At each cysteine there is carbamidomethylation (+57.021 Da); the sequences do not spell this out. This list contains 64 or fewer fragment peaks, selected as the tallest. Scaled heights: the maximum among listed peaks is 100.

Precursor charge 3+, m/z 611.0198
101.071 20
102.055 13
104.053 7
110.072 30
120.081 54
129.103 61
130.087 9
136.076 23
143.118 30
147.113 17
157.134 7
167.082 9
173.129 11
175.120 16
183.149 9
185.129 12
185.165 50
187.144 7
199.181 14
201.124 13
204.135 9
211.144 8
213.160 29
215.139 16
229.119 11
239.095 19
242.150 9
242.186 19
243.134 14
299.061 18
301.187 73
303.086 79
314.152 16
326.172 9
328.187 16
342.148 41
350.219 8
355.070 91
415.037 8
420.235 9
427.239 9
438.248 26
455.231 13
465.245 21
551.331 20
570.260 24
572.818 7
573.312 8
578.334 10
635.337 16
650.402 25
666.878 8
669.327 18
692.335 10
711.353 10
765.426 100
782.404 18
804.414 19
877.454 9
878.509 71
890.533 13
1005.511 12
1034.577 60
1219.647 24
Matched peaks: 101.071 = Q immonium, 102.055 = E immonium, 110.072 = H immonium, 175.120 = y1, 185.165 = a2, 213.160 = b2, 572.818 = y10-H2O^2, 573.312 = y10-NH3^2, 711.353 = y6, 1034.577 = y9
Putative peptide: VLIETLQPLIAAHQER - 90%
Elemental formula: C82H139N23O24 | Matched intensity: 17% | Backbone bonds with an ion: 4 of 15 | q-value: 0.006 | From protein: Tryptophan--tRNA ligase, cytoplasmic (WARS, E1C2Z5) | Taxon: Gallus gallus | Stretches of unproven order: V1-L2, I3-Q7, P8-I10, A11-E15

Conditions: Taxonomy: Gallus gallus. Sample details: material: mitotic chromosome scaffold; silac mix: SMC2 on versus SMC2 off. The sample was digested using trypsin. Mass spectrometer used: LTQ Orbitrap Velos.